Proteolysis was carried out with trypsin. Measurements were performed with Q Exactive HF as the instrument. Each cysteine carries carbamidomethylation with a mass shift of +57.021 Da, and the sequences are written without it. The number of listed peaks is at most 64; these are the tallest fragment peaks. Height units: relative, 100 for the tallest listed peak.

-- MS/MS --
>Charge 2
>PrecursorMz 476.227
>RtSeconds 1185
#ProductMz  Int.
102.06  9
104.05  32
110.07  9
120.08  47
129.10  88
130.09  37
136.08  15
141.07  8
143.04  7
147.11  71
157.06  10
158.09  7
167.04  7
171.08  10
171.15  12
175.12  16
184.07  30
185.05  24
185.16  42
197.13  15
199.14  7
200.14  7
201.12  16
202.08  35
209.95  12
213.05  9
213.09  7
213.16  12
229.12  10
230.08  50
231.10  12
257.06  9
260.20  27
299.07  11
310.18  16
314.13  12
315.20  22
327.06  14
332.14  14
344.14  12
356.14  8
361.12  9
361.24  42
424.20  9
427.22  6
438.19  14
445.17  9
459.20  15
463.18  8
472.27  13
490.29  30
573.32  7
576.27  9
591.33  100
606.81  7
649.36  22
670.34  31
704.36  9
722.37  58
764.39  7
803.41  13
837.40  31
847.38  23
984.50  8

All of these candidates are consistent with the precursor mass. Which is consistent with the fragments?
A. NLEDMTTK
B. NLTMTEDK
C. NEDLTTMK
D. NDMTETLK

D, sequence NDMTETLK. Matched fragment ions of the b and y series: 2 for A, 2 for B, 2 for C and 9 for D.

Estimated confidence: 0.99
Ion assignments: Imm-E (102.06), Imm-M (104.05), y1-18 (129.10), y1-17 (130.09), y1 (147.11), a2 (202.08), b2-17 (213.05), internal-TE-18 (213.09), b2 (230.08), internal-TE (231.10), y2 (260.20), internal-TET-18 (314.13), internal-TET (332.14), b3 (361.12), y3 (361.24), internal-MTET (463.18), y4-18 (472.27), y4 (490.29), y5-18 (573.32), y5 (591.33), y6-18 (704.36), y6 (722.37), y7 (837.40)